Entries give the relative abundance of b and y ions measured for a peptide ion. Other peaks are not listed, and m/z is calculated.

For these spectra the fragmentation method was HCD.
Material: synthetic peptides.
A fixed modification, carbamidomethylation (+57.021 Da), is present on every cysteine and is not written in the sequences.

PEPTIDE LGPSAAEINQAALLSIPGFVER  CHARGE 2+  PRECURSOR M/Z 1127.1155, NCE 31
Mz:175.119 y:139 annotation:y_1;
Mz:497.272 y:68 annotation:b_6;
Mz:626.314 y:170 annotation:b_7;
Mz:704.373 y:999 annotation:y_6;
Mz:739.398 y:138 annotation:b_8;
Mz:817.457 y:94 annotation:y_7;
Mz:904.489 y:318 annotation:y_8;
Mz:981.500 y:56 annotation:b_10;
Mz:1017.573 y:282 annotation:y_9;
Mz:1123.574 y:85 annotation:b_12;
Mz:1130.657 y:190 annotation:y_10;
Mz:1201.694 y:234 annotation:y_11;
Mz:1236.658 y:100 annotation:b_13;
Mz:1272.731 y:143 annotation:y_12;
Mz:1400.790 y:110 annotation:y_13;
Mz:1514.833 y:363 annotation:y_14;
Mz:1627.917 y:106 annotation:y_15;
Mz:1756.959 y:121 annotation:y_16;
Mz:1827.996 y:62 annotation:y_17

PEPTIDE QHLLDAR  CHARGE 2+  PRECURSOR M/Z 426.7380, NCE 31
Mz:175.119 y:182 annotation:y_1;
Mz:246.156 y:593 annotation:y_2;
Mz:266.125 y:72 annotation:b_2;
Mz:361.183 y:259 annotation:y_3;
Mz:362.709 y:208 annotation:y_6^2;
Mz:379.209 y:46 annotation:b_3;
Mz:474.267 y:593 annotation:y_4;
Mz:587.351 y:999 annotation:y_5;
Mz:678.357 y:41 annotation:b_6;
Mz:724.410 y:47 annotation:y_6

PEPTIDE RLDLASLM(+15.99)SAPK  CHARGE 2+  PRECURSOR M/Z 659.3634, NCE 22
Mz:147.113 y:46 annotation:y_1;
Mz:244.166 y:999 annotation:y_2;
Mz:315.203 y:49 annotation:y_3;
Mz:385.219 y:257 annotation:b_3;
Mz:402.235 y:41 annotation:y_4;
Mz:458.750 y:36 annotation:b_8^2;
Mz:502.266 y:53 annotation:b_9^2;
Mz:537.784 y:42 annotation:b_10^2;
Mz:549.270 y:44 annotation:y_5;
Mz:569.341 y:33 annotation:b_5;
Mz:769.457 y:57 annotation:b_7;
Mz:820.423 y:41 annotation:y_8;
Mz:916.492 y:39 annotation:b_8;
Mz:933.507 y:189 annotation:y_9;
Mz:1003.524 y:31 annotation:b_9;
Mz:1074.561 y:662 annotation:b_10

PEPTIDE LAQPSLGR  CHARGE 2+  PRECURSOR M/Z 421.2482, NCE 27
Mz:175.119 y:56 annotation:y_1;
Mz:185.128 y:171 annotation:b_2;
Mz:216.632 y:15 annotation:y_4^2;
Mz:232.140 y:85 annotation:y_2;
Mz:265.158 y:51 annotation:y_5^2;
Mz:313.187 y:142 annotation:b_3;
Mz:329.188 y:43 annotation:y_6^2;
Mz:345.224 y:17 annotation:y_3;
Mz:432.257 y:68 annotation:y_4;
Mz:497.272 y:6 annotation:b_5;
Mz:529.309 y:999 annotation:y_5;
Mz:657.368 y:140 annotation:y_6;
Mz:728.405 y:82 annotation:y_7

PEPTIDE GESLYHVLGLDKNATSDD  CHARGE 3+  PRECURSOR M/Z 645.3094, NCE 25
Mz:134.045 y:603 annotation:y_1;
Mz:187.071 y:822 annotation:b_2;
Mz:249.072 y:680 annotation:y_2;
Mz:274.103 y:187 annotation:b_3;
Mz:336.104 y:263 annotation:y_3;
Mz:344.158 y:6 annotation:b_6^2;
Mz:387.187 y:35 annotation:b_4;
Mz:393.693 y:24 annotation:b_7^2;
Mz:433.180 y:11 annotation:y_8^2;
Mz:437.151 y:129 annotation:y_4;
Mz:450.235 y:65 annotation:b_8^2;
Mz:478.745 y:41 annotation:b_9^2;
Mz:489.722 y:38 annotation:y_9^2;
Mz:508.189 y:24 annotation:y_5;
Mz:518.233 y:17 annotation:y_10^2;
Mz:535.287 y:23 annotation:b_10^2;
Mz:550.251 y:13 annotation:b_5;
Mz:574.775 y:17 annotation:y_11^2;
Mz:592.801 y:14 annotation:b_11^2;
Mz:622.231 y:33 annotation:y_6;
Mz:624.309 y:10 annotation:y_12^2;
Mz:656.848 y:29 annotation:b_12^2;
Mz:687.310 y:69 annotation:b_6;
Mz:692.839 y:72 annotation:y_13^2;
Mz:713.870 y:50 annotation:b_13^2;
Mz:749.388 y:169 annotation:b_14^2;
Mz:750.326 y:78 annotation:y_7;
Mz:774.370 y:201 annotation:y_14^2;
Mz:786.378 y:158 annotation:b_7;
Mz:799.912 y:183 annotation:b_15^2;
Mz:830.912 y:106 annotation:y_15^2;
Mz:843.428 y:151 annotation:b_16^2;
Mz:865.353 y:251 annotation:y_8;
Mz:874.429 y:999 annotation:y_16^2;
Mz:899.462 y:158 annotation:b_8;
Mz:900.942 y:439 annotation:b_17^2;
Mz:956.484 y:128 annotation:b_9;
Mz:978.437 y:43 annotation:y_9;
Mz:1035.459 y:241 annotation:y_10;
Mz:1069.568 y:84 annotation:b_10;
Mz:1148.543 y:77 annotation:y_11;
Mz:1184.595 y:46 annotation:b_11;
Mz:1247.611 y:22 annotation:y_12

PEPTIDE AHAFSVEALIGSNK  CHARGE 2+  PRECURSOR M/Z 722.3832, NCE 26
Mz:147.113 y:20 annotation:y_1;
Mz:209.103 y:999 annotation:b_2;
Mz:261.156 y:48 annotation:y_2;
Mz:280.140 y:587 annotation:b_3;
Mz:348.188 y:46 annotation:y_3;
Mz:405.209 y:232 annotation:y_4;
Mz:407.198 y:6 annotation:b_8^2;
Mz:427.209 y:155 annotation:b_4;
Mz:463.740 y:9 annotation:b_9^2;
Mz:514.241 y:67 annotation:b_5;
Mz:518.293 y:113 annotation:y_5;
Mz:520.282 y:7 annotation:b_10^2;
Mz:548.793 y:6 annotation:b_11^2;
Mz:613.309 y:57 annotation:b_6;
Mz:631.377 y:61 annotation:y_6;
Mz:686.865 y:306 annotation:y_13^2;
Mz:702.414 y:97 annotation:y_7;
Mz:742.352 y:65 annotation:b_7;
Mz:813.389 y:76 annotation:b_8;
Mz:831.457 y:150 annotation:y_8;
Mz:926.473 y:109 annotation:b_9;
Mz:930.525 y:104 annotation:y_9;
Mz:1017.557 y:264 annotation:y_10;
Mz:1039.557 y:84 annotation:b_10;
Mz:1096.579 y:20 annotation:b_11;
Mz:1164.626 y:370 annotation:y_11;
Mz:1183.611 y:12 annotation:b_12;
Mz:1235.663 y:627 annotation:y_12;
Mz:1297.654 y:5 annotation:b_13

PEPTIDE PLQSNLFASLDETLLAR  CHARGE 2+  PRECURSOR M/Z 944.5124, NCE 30
Mz:175.119 y:299 annotation:y_1;
Mz:211.144 y:304 annotation:b_2;
Mz:246.156 y:83 annotation:y_2;
Mz:339.203 y:612 annotation:b_3;
Mz:359.240 y:78 annotation:y_3;
Mz:540.278 y:124 annotation:b_5;
Mz:653.362 y:297 annotation:b_6;
Mz:702.414 y:147 annotation:y_6;
Mz:800.430 y:112 annotation:b_7;
Mz:817.441 y:229 annotation:y_7;
Mz:930.525 y:261 annotation:y_8;
Mz:1017.557 y:537 annotation:y_9;
Mz:1088.595 y:747 annotation:y_10;
Mz:1235.663 y:999 annotation:y_11;
Mz:1348.747 y:249 annotation:y_12;
Mz:1462.790 y:97 annotation:y_13;
Mz:1549.822 y:310 annotation:y_14

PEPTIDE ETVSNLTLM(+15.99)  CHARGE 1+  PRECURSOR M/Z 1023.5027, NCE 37
Mz:166.053 y:999 annotation:y_1;
Mz:231.098 y:312 annotation:b_2;
Mz:279.137 y:579 annotation:y_2;
Mz:330.166 y:115 annotation:b_3;
Mz:380.185 y:166 annotation:y_3;
Mz:417.198 y:72 annotation:b_4;
Mz:493.269 y:42 annotation:y_4;
Mz:531.241 y:45 annotation:b_5;
Mz:644.325 y:84 annotation:b_6;
Mz:745.373 y:9 annotation:b_7

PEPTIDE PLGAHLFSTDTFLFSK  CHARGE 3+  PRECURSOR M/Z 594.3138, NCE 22
Mz:147.113 y:99 annotation:y_1;
Mz:211.144 y:370 annotation:b_2;
Mz:234.145 y:253 annotation:y_2;
Mz:238.634 y:166 annotation:b_5^2;
Mz:268.166 y:24 annotation:b_3;
Mz:295.176 y:858 annotation:b_6^2;
Mz:321.186 y:23 annotation:y_5^2;
Mz:339.203 y:19 annotation:b_4;
Mz:368.711 y:999 annotation:b_7^2;
Mz:371.710 y:59 annotation:y_6^2;
Mz:381.213 y:222 annotation:y_3;
Mz:412.227 y:334 annotation:b_8^2;
Mz:429.224 y:18 annotation:y_7^2;
Mz:462.751 y:111 annotation:b_9^2;
Mz:476.262 y:544 annotation:b_5;
Mz:479.748 y:79 annotation:y_8^2;
Mz:494.297 y:183 annotation:y_4;
Mz:520.264 y:497 annotation:b_10^2;
Mz:570.788 y:213 annotation:b_11^2;
Mz:589.346 y:493 annotation:b_6;
Mz:596.798 y:104 annotation:y_10^2;
Mz:641.366 y:195 annotation:y_5;
Mz:644.322 y:153 annotation:b_12^2;
Mz:653.340 y:97 annotation:y_11^2;
Mz:700.864 y:99 annotation:b_13^2;
Mz:721.869 y:48 annotation:y_12^2;
Mz:736.414 y:73 annotation:b_7;
Mz:742.413 y:269 annotation:y_6;
Mz:774.398 y:26 annotation:b_14^2;
Mz:785.899 y:788 annotation:y_14^2;
Mz:817.914 y:28 annotation:b_15^2;
Mz:823.446 y:54 annotation:b_8;
Mz:842.441 y:391 annotation:y_15^2;
Mz:857.440 y:267 annotation:y_7;
Mz:958.488 y:176 annotation:y_8;
Mz:1045.520 y:493 annotation:y_9;
Mz:1140.568 y:20 annotation:b_11;
Mz:1192.589 y:228 annotation:y_10;
Mz:1287.637 y:20 annotation:b_12;
Mz:1305.672 y:30 annotation:y_11

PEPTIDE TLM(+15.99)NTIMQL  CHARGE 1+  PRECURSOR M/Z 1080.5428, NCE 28
Mz:215.139 y:148 annotation:b_2;
Mz:260.160 y:294 annotation:y_2;
Mz:362.174 y:205 annotation:b_3;
Mz:391.201 y:162 annotation:y_3;
Mz:476.217 y:489 annotation:b_4;
Mz:577.265 y:999 annotation:b_5;
Mz:690.349 y:710 annotation:b_6;
Mz:821.390 y:471 annotation:b_7;
Mz:866.411 y:234 annotation:y_7;
Mz:949.448 y:212 annotation:b_8